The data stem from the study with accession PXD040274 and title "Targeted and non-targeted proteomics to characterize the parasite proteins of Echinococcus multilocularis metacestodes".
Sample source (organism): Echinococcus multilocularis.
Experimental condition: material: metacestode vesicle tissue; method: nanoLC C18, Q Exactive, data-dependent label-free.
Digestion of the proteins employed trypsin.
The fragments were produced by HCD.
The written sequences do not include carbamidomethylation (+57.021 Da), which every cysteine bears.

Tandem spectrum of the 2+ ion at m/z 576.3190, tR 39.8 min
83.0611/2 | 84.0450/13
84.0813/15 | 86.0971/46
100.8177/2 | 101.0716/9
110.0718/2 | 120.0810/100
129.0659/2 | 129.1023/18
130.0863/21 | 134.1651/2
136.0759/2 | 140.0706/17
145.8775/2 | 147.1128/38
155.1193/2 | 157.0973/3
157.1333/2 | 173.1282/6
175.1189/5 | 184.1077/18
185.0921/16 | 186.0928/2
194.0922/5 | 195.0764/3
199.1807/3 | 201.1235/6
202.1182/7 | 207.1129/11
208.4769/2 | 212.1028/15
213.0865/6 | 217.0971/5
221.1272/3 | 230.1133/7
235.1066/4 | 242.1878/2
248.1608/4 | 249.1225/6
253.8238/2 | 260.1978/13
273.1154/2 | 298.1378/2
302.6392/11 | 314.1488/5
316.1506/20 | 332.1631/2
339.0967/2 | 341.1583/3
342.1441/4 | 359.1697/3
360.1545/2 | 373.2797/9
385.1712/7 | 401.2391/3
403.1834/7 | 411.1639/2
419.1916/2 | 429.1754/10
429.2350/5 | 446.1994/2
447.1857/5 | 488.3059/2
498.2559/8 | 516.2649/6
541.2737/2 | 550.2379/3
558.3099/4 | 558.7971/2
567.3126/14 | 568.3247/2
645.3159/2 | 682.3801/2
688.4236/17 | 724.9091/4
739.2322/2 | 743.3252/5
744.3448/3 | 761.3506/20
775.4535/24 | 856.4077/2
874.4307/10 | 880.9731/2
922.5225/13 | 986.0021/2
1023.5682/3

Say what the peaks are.
m/z 147.1128: y1 +K
m/z 260.1978: y2 +I
m/z 373.2797: y3 +L
m/z 488.3059: y4 +D
m/z 688.4236: y6 +LS
m/z 775.4535: y7 +S
m/z 922.5225: y8 +F
m/z 1023.5682: y9 +T
m/z 230.1133: b2 +QT
m/z 129.1023: y1-H2O
m/z 130.0863: y1-NH3
m/z 242.1878: y2-H2O
m/z 558.3099: y5-NH3
m/z 212.1028: b2-H2O
m/z 213.0865: b2-NH3
m/z 359.1697: b3-H2O
m/z 360.1545: b3-NH3
m/z 446.1994: b4-H2O
m/z 447.1857: b4-NH3
m/z 761.3506: b7-H2O
m/z 874.4307: b8-H2O
m/z 101.0716: a1
m/z 202.1182: a2
m/z 567.3126: precursor-H2O++
m/z 173.1282: int. SL-CO
m/z 201.1235: int. SL
m/z 207.1129: int. FS-CO
m/z 217.0971: int. FS-H2O
m/z 221.1272: int. TF-CO
m/z 235.1066: int. FS
m/z 249.1225: int. TF
m/z 298.1378: int. LSD-H2O
m/z 316.1506: int. LSD
m/z 403.1834: int. SLSD
m/z 429.2350: int. LSDL
m/z 84.0450: imm(Q-NH3)
m/z 84.0813: imm(K-NH3)
m/z 86.0971: imm(L/I)
m/z 120.0810: imm(F)

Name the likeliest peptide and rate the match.
QTFSLSDLIK
ID confidence: 0.99

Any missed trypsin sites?
No missed cleavages.

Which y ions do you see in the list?
y1, y2, y3, y4, y6, y7, y8 and y9.